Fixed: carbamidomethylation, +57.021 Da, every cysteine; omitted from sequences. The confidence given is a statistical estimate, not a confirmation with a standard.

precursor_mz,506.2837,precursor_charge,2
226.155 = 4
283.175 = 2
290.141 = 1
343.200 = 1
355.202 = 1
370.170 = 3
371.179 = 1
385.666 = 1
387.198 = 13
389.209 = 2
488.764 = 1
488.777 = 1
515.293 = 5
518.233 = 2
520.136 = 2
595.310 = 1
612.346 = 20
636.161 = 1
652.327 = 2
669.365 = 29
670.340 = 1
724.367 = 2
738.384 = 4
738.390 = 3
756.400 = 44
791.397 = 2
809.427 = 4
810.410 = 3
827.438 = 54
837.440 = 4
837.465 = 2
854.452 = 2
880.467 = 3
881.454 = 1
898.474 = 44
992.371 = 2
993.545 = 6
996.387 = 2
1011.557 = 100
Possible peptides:
* LAASGPKPDR - 99%
Mods: none; Formula: C43H74N14O14; Mass error: +1.9 ppm; Cleavages seen: 8 of 9; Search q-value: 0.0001; Source protein: M28-family zinc peptidase (CCNA_03205, A0A0H3CE84); Taxon: Caulobacter vibrioides; Measured neutral mass: 1010.553 Da; Residues whose order the peaks leave open: P8-D9
Ions assigned: precursor+ 1011.557, y8+ 827.438, y9+ 898.474, y7+ 756.400, y6+ 669.365, y5+ 612.346, y3+ 387.198, y4+ 515.293, internal PK 226.155, b9+ 837.440, y8-H2O+ 809.427, y8-NH3+ 810.410, y7-H2O+ 738.390, y3-NH3+ 370.170, y9-H2O+ 880.467, internal GPK 283.175, b4+ 343.200, y9-NH3+ 881.454

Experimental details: The biological source of the sample is Caulobacter vibrioides NA1000. The sample: strain: NA1000; material: whole cells. The protease used was trypsin. For these measurements the instrument was timsTOF Pro.